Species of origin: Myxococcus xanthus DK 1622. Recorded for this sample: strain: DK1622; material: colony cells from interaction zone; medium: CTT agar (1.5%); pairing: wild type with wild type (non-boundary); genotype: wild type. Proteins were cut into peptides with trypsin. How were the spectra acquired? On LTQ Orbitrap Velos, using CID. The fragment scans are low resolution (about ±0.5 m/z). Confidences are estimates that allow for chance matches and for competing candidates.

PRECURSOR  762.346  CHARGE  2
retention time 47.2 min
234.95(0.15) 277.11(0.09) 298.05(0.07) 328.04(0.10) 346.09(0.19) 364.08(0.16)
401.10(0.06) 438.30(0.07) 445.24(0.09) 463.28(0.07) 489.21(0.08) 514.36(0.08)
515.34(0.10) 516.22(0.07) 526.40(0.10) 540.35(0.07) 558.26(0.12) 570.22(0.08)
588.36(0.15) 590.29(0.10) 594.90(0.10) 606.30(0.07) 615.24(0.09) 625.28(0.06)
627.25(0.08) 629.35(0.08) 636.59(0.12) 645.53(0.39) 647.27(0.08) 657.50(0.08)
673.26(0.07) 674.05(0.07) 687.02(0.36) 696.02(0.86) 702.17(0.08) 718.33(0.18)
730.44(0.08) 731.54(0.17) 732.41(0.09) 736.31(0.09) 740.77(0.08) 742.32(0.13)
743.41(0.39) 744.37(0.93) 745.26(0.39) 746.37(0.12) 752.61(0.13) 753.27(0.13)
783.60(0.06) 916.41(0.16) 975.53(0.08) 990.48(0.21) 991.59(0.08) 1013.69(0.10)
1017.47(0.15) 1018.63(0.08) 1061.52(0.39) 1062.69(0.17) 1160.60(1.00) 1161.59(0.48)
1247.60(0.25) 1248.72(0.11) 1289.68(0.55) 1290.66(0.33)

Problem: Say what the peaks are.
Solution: y3 +ETD = 364.08, y4 +V = 463.28, y8 = 916.41, y9 +T = 1017.47, y11 +TE = 1247.60, b2 +FE = 277.11, b8 = 990.48, b9 +A = 1061.52, b10 +V = 1160.60, b11 +E = 1289.68, b11²⁺ = 645.53, b12²⁺ +T = 696.02, y3-H2O = 346.09, y4-H2O = 445.24, y7-H2O = 742.32, b4-H2O = 489.21, b5-H2O = 590.29, precursor-H2O²⁺ = 753.27, b8 13C = 991.59, y9 13C = 1018.63, b9 13C = 1062.69, b10 13C = 1161.59, y11 13C = 1248.72, b11 13C = 1290.66

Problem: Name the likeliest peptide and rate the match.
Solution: FETETRPEAVETD
Estimated confidence: 99%